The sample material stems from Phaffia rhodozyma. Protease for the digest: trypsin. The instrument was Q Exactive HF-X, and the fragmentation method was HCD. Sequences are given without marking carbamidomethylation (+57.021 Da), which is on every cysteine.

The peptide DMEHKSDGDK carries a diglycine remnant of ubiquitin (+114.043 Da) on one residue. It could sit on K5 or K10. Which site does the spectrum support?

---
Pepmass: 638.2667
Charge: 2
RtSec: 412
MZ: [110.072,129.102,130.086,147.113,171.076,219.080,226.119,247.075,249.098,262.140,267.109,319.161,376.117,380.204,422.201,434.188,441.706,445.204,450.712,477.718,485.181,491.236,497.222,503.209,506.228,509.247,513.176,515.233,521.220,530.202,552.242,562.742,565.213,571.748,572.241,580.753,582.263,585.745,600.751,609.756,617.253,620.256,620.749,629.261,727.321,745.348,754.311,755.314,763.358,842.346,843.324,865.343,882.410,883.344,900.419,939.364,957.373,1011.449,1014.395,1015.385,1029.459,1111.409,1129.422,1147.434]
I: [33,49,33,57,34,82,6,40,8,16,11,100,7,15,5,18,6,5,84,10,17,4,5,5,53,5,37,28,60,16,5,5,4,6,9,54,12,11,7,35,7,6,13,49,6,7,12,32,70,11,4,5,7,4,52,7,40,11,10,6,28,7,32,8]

The modification lies on K5, hence DMEHK(+114.04)SDGDK. The signal assigned to y1 at 147.113, y3 at 319.161 and y5 at 521.220 is compatible with K5 and not with K10.

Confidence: very high
Peak annotations: y1 = 147.113, y2 = 262.140, y3 = 319.161, y4 = 434.188, y5 = 521.220, y6 = 763.358, y7 = 900.419, y7++ = 450.712, y8 = 1029.459, y8++ = 515.233, y9++ = 580.753, b2 = 247.075, b3 = 376.117, b4 = 513.176, b5 = 755.314, b6 = 842.346, b7 = 957.373, b8 = 1014.395, b9 = 1129.422, b9++ = 565.213, y1-H2O = 129.102, y1-NH3 = 130.086, y5-H2O = 503.209, y6-H2O = 745.348, y7-H2O = 882.410, y7-H2O++ = 441.706, y8-H2O = 1011.449, y8-H2O++ = 506.228, y9-H2O++ = 571.748, y9-NH3++ = 572.241, b7-H2O = 939.364, b9-H2O = 1111.409, a2 = 219.080, a4 = 485.181, a5 = 727.321, precursor-H2O++ = 629.261, int. EH-H2O = 249.098, int. EH = 267.109, int. HK(+114.04) = 380.204, int. K(+114.04)SD = 445.204, int. EHK(+114.04)-H2O = 491.236, int. EHK(+114.04) = 509.247, int. HK(+114.04)SD = 582.263, imm. H = 110.072